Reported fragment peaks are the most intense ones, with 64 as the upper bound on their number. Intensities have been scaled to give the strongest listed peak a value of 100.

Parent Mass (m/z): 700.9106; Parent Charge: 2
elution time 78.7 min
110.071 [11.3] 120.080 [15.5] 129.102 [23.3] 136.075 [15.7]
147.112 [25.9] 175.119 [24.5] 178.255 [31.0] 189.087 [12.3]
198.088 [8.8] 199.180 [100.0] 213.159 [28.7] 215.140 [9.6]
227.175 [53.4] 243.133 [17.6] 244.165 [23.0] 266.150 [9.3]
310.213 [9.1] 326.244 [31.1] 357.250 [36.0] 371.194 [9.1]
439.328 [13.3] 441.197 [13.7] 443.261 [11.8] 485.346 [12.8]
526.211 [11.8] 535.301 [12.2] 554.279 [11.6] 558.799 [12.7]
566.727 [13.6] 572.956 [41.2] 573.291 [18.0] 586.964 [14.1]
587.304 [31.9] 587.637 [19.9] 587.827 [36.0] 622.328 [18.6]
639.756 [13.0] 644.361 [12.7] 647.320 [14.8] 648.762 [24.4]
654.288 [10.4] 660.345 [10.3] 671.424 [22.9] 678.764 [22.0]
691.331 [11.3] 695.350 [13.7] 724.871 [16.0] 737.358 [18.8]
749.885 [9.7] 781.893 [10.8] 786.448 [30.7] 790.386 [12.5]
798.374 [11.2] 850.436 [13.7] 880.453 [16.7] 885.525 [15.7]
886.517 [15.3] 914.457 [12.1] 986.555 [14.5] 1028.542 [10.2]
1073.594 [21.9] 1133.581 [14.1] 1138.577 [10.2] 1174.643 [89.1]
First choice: IITSTVDWKPIK (99%)
Chemical formula: C66H109N15O18
Calculated mass: 1399.8075 Da
Mass error: -0.6 ppm
Share of listed intensity explained: 40%
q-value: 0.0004
Cleavage: one end was not made by the enzyme
Stretches of unproven order: P10-I11
Peak labels:
y1-H2O 129.102
y1 147.112
a2 199.180
b2 227.175
b3-H2O 310.213
y3 357.250
y7++ 443.261
y4 485.346
y10++ 587.827
y11++ 644.361
y5 671.424
y6 786.448
y7 885.525
y8 986.555
y9 1073.594
y10 1174.643

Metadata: Experimental condition: organism: Saccharomyces cerevisiae. The proteins underwent trypsin digestion. Fragment ions were generated by HCD.